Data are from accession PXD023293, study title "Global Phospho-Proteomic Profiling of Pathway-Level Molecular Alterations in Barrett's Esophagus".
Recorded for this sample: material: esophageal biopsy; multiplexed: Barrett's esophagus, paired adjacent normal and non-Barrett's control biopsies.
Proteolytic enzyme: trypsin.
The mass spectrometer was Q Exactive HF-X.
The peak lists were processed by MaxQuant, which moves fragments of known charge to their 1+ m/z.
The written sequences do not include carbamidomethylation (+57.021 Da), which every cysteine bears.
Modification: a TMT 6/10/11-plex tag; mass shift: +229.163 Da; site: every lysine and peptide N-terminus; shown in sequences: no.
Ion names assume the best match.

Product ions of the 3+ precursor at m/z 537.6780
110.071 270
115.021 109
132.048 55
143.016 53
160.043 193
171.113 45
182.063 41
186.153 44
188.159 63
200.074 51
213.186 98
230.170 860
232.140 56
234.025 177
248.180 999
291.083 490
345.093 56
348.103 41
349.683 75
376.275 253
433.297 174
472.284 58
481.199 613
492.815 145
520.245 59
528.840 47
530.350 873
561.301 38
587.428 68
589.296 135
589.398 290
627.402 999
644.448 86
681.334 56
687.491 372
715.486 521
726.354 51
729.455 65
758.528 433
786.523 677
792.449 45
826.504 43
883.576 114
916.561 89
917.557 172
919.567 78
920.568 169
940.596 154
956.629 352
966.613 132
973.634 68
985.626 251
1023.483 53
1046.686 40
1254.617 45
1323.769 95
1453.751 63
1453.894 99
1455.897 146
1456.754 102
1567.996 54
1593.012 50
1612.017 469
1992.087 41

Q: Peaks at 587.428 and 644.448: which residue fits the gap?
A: The difference is 57.020, which corresponds to glycine (G), residue mass 57.021.

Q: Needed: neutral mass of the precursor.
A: Neutral mass: 1610.012 Da; formula: (m/z − 1.00728) × 3.

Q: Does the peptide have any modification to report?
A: No.

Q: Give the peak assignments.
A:
y1 +K 376.275
y2 +G 433.297
y3 +P 530.350
y4 +P 627.402
b1 +K 587.428
b2 +G 644.448
b3 +A 715.486
b4 +A 786.523
b5 +P 883.576
b6^2 +T 492.815
b6-H2O 966.613
a3 687.491
a4 758.528
cleaved tag 230.170

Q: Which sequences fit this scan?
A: {"KGAAPTPPGK": "very strong"}

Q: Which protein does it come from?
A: Treacle protein (TCOF1, Q13428), residues 909 to 918.

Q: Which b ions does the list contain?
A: b1, b2, b3, b4, b5 and b6.